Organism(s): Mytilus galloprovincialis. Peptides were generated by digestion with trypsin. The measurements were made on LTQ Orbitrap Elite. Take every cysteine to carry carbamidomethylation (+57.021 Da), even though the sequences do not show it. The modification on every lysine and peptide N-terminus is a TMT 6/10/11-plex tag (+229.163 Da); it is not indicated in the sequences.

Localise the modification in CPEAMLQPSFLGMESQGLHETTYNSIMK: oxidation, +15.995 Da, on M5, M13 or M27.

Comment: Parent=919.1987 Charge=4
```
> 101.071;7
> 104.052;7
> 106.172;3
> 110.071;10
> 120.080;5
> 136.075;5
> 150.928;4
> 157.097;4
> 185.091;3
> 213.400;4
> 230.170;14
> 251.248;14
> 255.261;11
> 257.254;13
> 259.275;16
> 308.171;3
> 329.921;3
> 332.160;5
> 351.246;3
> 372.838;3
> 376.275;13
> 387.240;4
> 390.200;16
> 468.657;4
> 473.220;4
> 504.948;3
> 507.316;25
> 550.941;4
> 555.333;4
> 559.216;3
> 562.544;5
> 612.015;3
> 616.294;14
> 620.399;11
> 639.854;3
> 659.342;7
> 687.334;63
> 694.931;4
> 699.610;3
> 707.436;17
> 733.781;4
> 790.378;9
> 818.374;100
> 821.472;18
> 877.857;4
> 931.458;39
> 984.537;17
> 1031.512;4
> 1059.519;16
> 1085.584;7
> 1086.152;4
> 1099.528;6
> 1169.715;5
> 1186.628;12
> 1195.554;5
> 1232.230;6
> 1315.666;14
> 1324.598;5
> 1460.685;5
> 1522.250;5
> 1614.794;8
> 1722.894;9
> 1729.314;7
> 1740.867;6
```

M13, not M5, is consistent with b5 at 818.374, b6 at 931.458 and b7 at 1059.519. On the basis of y2 at 507.316, y5 at 821.472 and y6 at 984.537, the site that fits is M13, not M27. The modification sits at M13, so the peptide is CPEAMLQPSFLGM(+15.99)ESQGLHETTYNSIMK.

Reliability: confident
Ion assignments: 376.275 is y1, 507.316 is y2, 620.399 is y3, 707.436 is y4, 821.472 is y5, 984.537 is y6, 1085.584 is y7, 1186.628 is y8, 1315.666 is y9, 390.200 is b1, 616.294 is b3, 687.334 is b4, 818.374 is b5, 931.458 is b6, 1059.519 is b7, 659.342 is a4, 790.378 is a5, 157.097 is int PS-CO, 185.091 is int PS, 308.171 is int GLH, 332.160 is int PSF, 101.071 is Imm-Q, 104.052 is Imm-M, 110.071 is Imm-H, 120.080 is Imm-F, 136.075 is Imm-Y, 230.170 is whole tag